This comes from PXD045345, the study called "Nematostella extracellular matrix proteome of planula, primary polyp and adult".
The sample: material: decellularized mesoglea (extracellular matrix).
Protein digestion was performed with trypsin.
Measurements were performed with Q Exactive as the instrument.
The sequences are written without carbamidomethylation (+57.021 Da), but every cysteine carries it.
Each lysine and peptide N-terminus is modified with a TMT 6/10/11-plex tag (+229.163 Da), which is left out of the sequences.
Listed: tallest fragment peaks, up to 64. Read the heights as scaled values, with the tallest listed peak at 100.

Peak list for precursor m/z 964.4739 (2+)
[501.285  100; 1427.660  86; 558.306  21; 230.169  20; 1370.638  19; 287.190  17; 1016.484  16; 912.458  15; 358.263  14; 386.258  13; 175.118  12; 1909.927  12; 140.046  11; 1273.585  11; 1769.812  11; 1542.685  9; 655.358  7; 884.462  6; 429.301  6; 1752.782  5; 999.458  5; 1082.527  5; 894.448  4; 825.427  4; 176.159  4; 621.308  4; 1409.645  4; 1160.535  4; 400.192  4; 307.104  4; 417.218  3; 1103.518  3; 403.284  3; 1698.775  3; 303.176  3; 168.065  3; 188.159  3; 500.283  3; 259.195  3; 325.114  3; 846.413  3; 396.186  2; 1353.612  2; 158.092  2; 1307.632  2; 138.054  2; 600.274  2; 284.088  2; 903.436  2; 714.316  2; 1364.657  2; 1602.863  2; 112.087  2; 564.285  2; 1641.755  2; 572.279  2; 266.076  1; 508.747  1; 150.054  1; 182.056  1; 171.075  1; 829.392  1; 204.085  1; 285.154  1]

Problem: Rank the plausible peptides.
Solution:
- GVDGPP(ox)GSP(ox)GPQGFNGAR (0.90)

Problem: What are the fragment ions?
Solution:
175.118	y1
303.176	y3
417.218	y4
564.285	y5
621.308	y6
846.413	y8
903.436	y9
1016.484	y10
508.747	y10 2+
1103.518	y11
1160.535	y12
1273.585	y13
1370.638	y14
1427.660	y15
1542.685	y16
1641.755	y17
287.190	b1
386.258	b2
501.285	b3
558.306	b4
655.358	b5
825.427	b7
912.458	b8
1082.527	b10
1307.632	b12
1364.657	b13
158.092	y1-NH3
400.192	y4-NH3
829.392	y8-NH3
999.458	y10-NH3
1353.612	y14-NH3
1409.645	y15-H2O
894.448	b8-H2O
259.195	a1
358.263	a2
884.462	a8
171.075	internal P(ox)G
396.186	internal P(ox)GPQ
600.274	internal P(ox)GPQGF
112.087	imm(R-NH3)
230.169	tag ion

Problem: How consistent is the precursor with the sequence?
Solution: The m/z should be 964.4766 in theory, so the error is -2.8 ppm.